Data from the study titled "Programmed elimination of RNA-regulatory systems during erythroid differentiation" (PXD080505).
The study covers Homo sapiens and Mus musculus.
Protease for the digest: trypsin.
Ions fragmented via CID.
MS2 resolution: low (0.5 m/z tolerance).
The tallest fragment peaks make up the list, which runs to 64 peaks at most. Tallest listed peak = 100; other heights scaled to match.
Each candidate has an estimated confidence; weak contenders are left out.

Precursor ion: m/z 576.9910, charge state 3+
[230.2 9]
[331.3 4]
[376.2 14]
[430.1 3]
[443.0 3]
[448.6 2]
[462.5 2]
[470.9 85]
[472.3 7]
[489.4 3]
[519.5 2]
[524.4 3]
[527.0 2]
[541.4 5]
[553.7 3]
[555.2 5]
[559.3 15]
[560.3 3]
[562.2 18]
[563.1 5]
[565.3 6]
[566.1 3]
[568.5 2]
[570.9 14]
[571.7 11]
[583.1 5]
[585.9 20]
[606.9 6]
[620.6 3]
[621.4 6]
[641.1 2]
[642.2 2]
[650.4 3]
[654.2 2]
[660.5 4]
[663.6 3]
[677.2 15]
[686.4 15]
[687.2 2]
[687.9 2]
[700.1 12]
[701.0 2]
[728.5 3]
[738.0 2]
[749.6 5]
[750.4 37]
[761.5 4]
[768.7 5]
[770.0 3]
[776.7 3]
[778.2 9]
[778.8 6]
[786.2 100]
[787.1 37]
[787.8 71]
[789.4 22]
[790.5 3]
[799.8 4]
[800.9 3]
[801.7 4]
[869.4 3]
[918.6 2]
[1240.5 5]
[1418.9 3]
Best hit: no peptide assigned
Observed mass: 1727.951 Da